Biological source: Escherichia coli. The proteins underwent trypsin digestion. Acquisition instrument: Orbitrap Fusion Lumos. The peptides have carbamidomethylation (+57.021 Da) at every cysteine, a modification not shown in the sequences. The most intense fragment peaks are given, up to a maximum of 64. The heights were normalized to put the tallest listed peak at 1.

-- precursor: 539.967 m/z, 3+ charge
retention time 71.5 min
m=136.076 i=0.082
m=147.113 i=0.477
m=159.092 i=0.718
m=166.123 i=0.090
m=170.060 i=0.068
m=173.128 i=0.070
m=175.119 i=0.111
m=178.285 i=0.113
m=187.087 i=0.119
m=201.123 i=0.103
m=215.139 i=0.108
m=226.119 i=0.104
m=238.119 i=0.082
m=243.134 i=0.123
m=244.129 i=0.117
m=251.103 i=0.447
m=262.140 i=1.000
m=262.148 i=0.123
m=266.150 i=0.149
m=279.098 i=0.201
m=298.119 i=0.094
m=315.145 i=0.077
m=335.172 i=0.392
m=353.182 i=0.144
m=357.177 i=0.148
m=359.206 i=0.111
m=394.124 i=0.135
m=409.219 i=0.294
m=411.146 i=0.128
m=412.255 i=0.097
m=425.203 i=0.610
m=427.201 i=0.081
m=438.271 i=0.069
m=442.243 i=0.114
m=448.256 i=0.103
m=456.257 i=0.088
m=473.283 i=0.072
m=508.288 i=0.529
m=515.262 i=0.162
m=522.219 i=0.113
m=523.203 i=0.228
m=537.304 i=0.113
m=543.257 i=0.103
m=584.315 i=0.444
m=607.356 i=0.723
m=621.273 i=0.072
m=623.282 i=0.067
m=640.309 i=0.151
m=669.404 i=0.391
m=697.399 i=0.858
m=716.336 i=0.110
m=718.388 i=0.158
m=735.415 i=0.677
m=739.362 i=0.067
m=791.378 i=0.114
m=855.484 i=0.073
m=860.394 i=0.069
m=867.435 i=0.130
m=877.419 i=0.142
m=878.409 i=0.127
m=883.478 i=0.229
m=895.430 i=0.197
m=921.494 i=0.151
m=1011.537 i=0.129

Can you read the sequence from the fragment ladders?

Precursor m/z = 539.967, charge = 3+, neutral mass = 1616.879 Da.

y fragments, read from the C-terminus, starting with one water and one proton (19.018):
y1 175.119: +156.101 = R
y2 262.148: +87.029 = S
y3 409.219: +147.071 = F
y4 508.288: +99.069 = V
y5 607.356: +99.068 = V
y6 735.415: +128.059 = Q
y7 921.494: +186.079 = W
End of the y ladder to MH+: 696.39 = an open gap

From the N-terminus, the b series, with one proton (1.007) as its origin:
b(n) 456.257: +455.250 = an open gap
b(n) 584.315: +128.058 = Q
b(n) 697.399: +113.084 = L/I
b(n) 883.478: +186.079 = W
b(n) 1011.537: +128.059 = Q

Together the steps give [gap 455.250]QLWQVVFSR, with each open stretch written as its mass. Each L may be isoleucine.

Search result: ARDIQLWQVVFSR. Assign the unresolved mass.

ARDI weighs 455.249, for the gap of 455.250.
Its calculated mass is 1616.879 Da, and the precursor gives 1616.879.

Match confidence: 0.99
Fragment assignments: 159.092 -> Imm-W; 175.119 -> y1; 262.148 -> y2; 315.145 -> int. WQ; 357.177 -> int. DIQ; 359.206 -> y6-18(2+); 409.219 -> y3; 442.243 -> b7(2+); 456.257 -> b4; 508.288 -> y4; 584.315 -> b5; 607.356 -> y5; 669.404 -> a6; 697.399 -> b6; 718.388 -> y6-17; 735.415 -> y6; 855.484 -> a7; 883.478 -> b7; 921.494 -> y7; 1011.537 -> b8